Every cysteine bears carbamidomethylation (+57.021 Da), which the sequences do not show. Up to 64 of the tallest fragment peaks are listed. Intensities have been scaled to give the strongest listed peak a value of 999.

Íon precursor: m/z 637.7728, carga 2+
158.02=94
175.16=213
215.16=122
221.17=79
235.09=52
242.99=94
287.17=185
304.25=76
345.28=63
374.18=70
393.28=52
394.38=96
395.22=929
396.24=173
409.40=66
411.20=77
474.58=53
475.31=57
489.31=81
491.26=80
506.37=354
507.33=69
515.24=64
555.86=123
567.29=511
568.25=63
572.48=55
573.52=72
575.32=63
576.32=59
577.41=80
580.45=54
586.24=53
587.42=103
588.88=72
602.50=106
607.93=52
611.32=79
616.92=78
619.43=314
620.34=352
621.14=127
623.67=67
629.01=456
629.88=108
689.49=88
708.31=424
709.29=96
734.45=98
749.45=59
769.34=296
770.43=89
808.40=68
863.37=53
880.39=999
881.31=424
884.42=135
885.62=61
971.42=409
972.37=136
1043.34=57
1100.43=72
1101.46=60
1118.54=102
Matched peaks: [(175.16, "y1"), (215.16, "y2-NH3"), (287.17, "b2-NH3"), (304.25, "b2"), (374.18, "b3-NH3"), (395.22, "y3"), (396.24, "y3 M+1"), (489.31, "b4-NH3"), (506.37, "b4"), (507.33, "b4 M+1"), (567.29, "y5"), (568.25, "y5 M+1"), (575.32, "b5-H2O"), (629.01, "precursor-H2O++"), (708.31, "b6"), (709.29, "b6 M+1"), (769.34, "y7"), (770.43, "y7 M+1"), (863.37, "b8-NH3"), (880.39, "b8"), (881.31, "b8 M+1"), (884.42, "y8"), (971.42, "y9"), (972.37, "y9 M+1"), (1043.34, "b9"), (1100.43, "b10"), (1101.46, "b10 M+1")]
Candidate sequences:
1. FRSDSDGDYGR	confident, 99%
Modified residues: none
Formula: C52H75N17O21
Matched intensity: 66%
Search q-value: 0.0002
Precursor neutral mass: 1273.531 Da

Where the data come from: Conditions of this sample: organism: enrichment culture (Acetobacterium wieringae and Comamonas sp.); material: cells; medium: H2/bicarbonate minimal medium; treatment: isoprene; time: 10 days. The digesting enzyme was trypsin. Fragment spectra were generated by HCD and measured on Orbitrap Fusion Lumos. Fragments were measured at unit resolution, so match them within 0.5 m/z.